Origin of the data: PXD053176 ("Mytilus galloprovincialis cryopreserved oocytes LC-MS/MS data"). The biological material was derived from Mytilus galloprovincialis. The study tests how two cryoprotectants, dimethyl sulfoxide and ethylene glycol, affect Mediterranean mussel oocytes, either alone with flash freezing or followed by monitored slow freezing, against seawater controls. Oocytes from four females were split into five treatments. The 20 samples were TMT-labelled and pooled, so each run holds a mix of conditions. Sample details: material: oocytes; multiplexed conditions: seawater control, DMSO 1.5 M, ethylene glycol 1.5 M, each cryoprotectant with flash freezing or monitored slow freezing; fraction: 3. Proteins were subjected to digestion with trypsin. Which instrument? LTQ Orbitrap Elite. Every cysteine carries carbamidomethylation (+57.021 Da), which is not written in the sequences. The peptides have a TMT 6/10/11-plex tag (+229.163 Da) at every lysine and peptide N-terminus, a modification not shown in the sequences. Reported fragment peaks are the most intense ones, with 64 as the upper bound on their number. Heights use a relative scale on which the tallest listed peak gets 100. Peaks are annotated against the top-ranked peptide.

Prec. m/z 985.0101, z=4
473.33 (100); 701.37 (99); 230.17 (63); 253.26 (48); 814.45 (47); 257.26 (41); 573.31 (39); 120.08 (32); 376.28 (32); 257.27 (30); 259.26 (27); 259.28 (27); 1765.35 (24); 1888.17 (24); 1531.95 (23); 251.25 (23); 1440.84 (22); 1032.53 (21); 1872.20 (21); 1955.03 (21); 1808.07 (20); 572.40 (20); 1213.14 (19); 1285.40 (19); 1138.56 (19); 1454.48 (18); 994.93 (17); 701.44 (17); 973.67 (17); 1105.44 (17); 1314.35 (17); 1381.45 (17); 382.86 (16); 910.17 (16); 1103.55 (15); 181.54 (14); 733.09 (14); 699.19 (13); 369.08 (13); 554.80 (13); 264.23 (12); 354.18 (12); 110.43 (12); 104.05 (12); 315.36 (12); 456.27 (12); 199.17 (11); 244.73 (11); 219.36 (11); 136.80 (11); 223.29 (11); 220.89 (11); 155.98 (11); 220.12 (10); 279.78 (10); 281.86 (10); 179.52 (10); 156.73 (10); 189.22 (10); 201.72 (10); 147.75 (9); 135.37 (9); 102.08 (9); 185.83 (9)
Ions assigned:
376.28,y_1 +K
473.33,y_2 +P
572.40,y_3 +V
701.44,y_4 +E
573.31,b_3 +EVD
701.37,b_4 +Q
814.45,b_5 +L
1032.53,b_7 +MS
354.18,int. PQQ
104.05,immonium M
120.08,immonium F
230.17,intact tag
Rank 1: EVDQLMSAFENENTESETKIEPQQEVPK
How sure: 0.90
PTMs: only the fixed ones | Elemental formula: C161[13C]12H277N38[15N]3O60S | Monoisotopic mass: 3935.9919 Da | Matched intensity: 37% | Backbone bonds with an ion: 8 of 27 | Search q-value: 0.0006 | Source protein: Reticulon-like protein (MGAL_10B026016, A0A8B6EAE0) | Organism: Mytilus galloprovincialis